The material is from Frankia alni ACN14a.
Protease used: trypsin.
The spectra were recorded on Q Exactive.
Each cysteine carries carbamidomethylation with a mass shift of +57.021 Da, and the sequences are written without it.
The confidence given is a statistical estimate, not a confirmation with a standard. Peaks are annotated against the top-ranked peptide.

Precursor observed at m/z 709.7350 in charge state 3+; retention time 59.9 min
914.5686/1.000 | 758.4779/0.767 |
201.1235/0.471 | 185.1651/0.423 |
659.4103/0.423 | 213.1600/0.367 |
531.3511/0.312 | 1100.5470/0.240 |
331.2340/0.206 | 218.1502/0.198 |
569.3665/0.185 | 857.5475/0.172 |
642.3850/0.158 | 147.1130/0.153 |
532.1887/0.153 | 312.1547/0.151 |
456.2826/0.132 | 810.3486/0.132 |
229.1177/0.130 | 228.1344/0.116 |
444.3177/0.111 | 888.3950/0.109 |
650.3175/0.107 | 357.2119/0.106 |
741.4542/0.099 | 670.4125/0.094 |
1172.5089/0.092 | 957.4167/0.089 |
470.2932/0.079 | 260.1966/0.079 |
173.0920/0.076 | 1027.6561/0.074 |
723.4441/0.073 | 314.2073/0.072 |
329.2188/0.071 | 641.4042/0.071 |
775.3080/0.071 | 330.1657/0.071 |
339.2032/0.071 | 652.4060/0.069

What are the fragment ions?
y1 +K (147.11), y2 +A (218.15), y3 +L (331.23), y4 +L (444.32), y5 +S (531.35), y6 +Q (659.41), y7 +V (758.48), y8 +V (857.55), y9 +G (914.57), y10 +I (1027.66), b2 +LV (213.16), b5 +LSG (470.29), b6 +V (569.37), b7 +T (670.41), b8 +A (741.45), b11 +EDD (1100.55), y2-NH3 (201.12), y3-NH3 (314.21), y6-H2O (641.40), y6-NH3 (642.39), b7-H2O (652.41), b8-H2O (723.44), a2 (185.17), internal TA (173.09), internal VQ (228.13), internal VLSG (357.21)

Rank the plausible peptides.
{"LVLSGVTAEDDIGVVQSLLAK": "secure"}
Looks chimeric with: DLTVAIITGAGGTFCSGMDLK (3+), giving b2 (229.12), y2 (260.20), b3 (330.17), y6 (650.32), y7 (810.35), y8 (957.42), y11 (1172.51)